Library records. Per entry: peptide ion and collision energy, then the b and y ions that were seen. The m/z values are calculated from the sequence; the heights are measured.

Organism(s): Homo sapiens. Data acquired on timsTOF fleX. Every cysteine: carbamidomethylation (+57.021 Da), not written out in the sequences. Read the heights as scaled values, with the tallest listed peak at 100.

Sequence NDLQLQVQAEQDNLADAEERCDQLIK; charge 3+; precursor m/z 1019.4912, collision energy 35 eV
- 343.161 = 46 [b3]
- 471.220 = 40 [b4]
- 584.304 = 94 [b5]
- 712.362 = 64 [b6]
- 776.397 = 61 [y6]
- 811.431 = 90 [b7]
- 837.909 = 40 [y14 2+]
- 1010.527 = 85 [b9]
- 1059.492 = 64 [y18 2+]
- 1123.521 = 69 [y19 2+]
- 1139.569 = 49 [b10]
- 1173.056 = 92 [y20 2+]
- 1237.085 = 83 [y21 2+]
- 1293.627 = 56 [y22 2+]
- 1357.656 = 100 [y23 2+]

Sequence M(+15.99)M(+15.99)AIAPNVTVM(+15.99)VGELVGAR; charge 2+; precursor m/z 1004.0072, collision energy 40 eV
- 366.115 = 75 [b3]
- 479.199 = 100 [b4]
- 515.330 = 54 [y5]
- 550.236 = 74 [b5]
- 644.373 = 54 [y6]
- 701.394 = 68 [y7]
- 800.462 = 44 [y8]
- 860.400 = 54 [b8]
- 947.498 = 26 [y9]
- 1046.566 = 10 [y10]
- 1147.614 = 31 [y11]
- 1207.552 = 21 [b11]
- 1246.682 = 13 [y12]
- 1457.778 = 13 [y14]
- 1528.815 = 30 [y15]

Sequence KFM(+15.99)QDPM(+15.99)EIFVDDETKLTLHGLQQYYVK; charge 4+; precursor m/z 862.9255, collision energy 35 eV
- 409.245 = 28 [y3]
- 455.694 = 100 [b7 2+]
- 520.215 = 65 [b8 2+]
- 572.308 = 50 [y4]
- 576.757 = 46 [b9 2+]
- 666.292 = 42 [b5]
- 675.364 = 61 [y11 2+]
- 700.366 = 17 [y5]
- 828.425 = 8 [y6]
- 846.478 = 21 [y14 2+]
- 879.373 = 20 [b14 2+]
- 910.380 = 50 [b7]
- 941.509 = 9 [y7]
- 1026.026 = 50 [y17 2+]
- 1039.422 = 53 [b8]
- 1075.560 = 43 [y18 2+]
- 1149.094 = 53 [y19 2+]
- 1157.553 = 34 [b19 2+]

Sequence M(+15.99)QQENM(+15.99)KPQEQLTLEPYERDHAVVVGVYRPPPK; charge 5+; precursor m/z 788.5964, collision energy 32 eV
- 276.101 = 100 [b2]
- 404.160 = 36 [b3]
- 647.245 = 8 [b5]
- 702.798 = 73 [b11 2+]
- 757.436 = 39 [y6]
- 794.281 = 21 [b6]
- 856.504 = 56 [y7]
- 913.525 = 10 [y8]
- 922.376 = 30 [b7]
- 1111.662 = 32 [y10]

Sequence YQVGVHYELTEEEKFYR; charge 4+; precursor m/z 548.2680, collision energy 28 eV
- 292.129 = 49 [b2]
- 485.251 = 13 [y3]
- 595.796 = 100 [b10 2+]
- 613.346 = 75 [y4]
- 684.346 = 57 [b6]
- 742.388 = 39 [y5]
- 753.859 = 89 [y11 2+]
- 822.389 = 51 [y12 2+]
- 871.431 = 80 [y6]
- 976.452 = 76 [b8]
- 1000.473 = 73 [y7]
- 1101.521 = 27 [y8]
- 1214.605 = 13 [y9]
- 1343.648 = 59 [y10]

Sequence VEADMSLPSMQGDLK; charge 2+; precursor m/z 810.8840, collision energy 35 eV
- 546.223 = 81 [b5]
- 633.255 = 66 [b6]
- 691.344 = 27 [y6]
- 746.339 = 67 [b7]
- 778.376 = 50 [y7]
- 875.429 = 100 [y8]
- 988.513 = 43 [y9]
- 1075.545 = 20 [y10]

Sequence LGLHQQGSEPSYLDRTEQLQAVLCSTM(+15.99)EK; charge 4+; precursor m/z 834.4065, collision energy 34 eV
- 442.696 = 9 [y7 2+]
- 475.738 = 63 [b9 2+]
- 549.314 = 72 [b5]
- 611.271 = 60 [y5]
- 677.373 = 39 [b6]
- 763.368 = 91 [b14 2+]
- 771.301 = 53 [y6]
- 884.385 = 52 [y7]
- 950.469 = 9 [b9]
- 956.463 = 27 [b17 2+]
- 983.454 = 100 [y8]
- 1019.501 = 34 [y17 2+]
- 1020.493 = 62 [b18 2+]
- 1054.491 = 46 [y9]
- 1077.035 = 85 [b19 2+]
- 1141.064 = 22 [b20 2+]
- 1176.583 = 39 [b21 2+]
- 1226.117 = 30 [b22 2+]

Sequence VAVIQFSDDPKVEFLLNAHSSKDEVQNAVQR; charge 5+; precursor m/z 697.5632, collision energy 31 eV
- 270.181 = 11 [b3]
- 303.178 = 23 [y2]
- 358.196 = 27 [y6 2+]
- 383.265 = 24 [b4]
- 402.246 = 75 [y3]
- 407.730 = 35 [y7 2+]
- 473.283 = 66 [y4]
- 511.324 = 22 [b5]
- 529.765 = 5 [y9 2+]
- 587.326 = 96 [y5]
- 593.812 = 35 [y10 2+]
- 600.817 = 22 [b11 2+]
- 637.328 = 37 [y11 2+]
- 658.392 = 53 [b6]
- 680.844 = 58 [y12 2+]
- 715.385 = 83 [y6]
- 745.424 = 25 [b7]
- 749.374 = 100 [y13 2+]
- 784.892 = 22 [y14 2+]
- 788.406 = 18 [b14 2+]
- 814.453 = 48 [y7]
- 841.914 = 70 [y15 2+]
- 844.948 = 38 [b15 2+]
- 860.451 = 14 [b8]
- 898.456 = 33 [y16 2+]
- 901.490 = 23 [b16 2+]
- 943.496 = 39 [y8]
- 954.998 = 17 [y17 2+]
- 958.512 = 20 [b17 2+]
- 975.478 = 52 [b9]
- 1028.532 = 43 [y18 2+]
- 1058.522 = 36 [y9]
- 1072.531 = 28 [b10]
- 1093.053 = 31 [y19 2+]
- 1142.588 = 27 [y20 2+]
- 1186.617 = 18 [y10]
- 1206.635 = 21 [y21 2+]
- 1213.639 = 11 [b22 2+]
- 1255.161 = 28 [y22 2+]
- 1273.650 = 20 [y11]
- 1335.674 = 23 [b24 2+]
- 1360.682 = 22 [y12]
- 1497.740 = 4 [y13]
- 1568.778 = 4 [y14]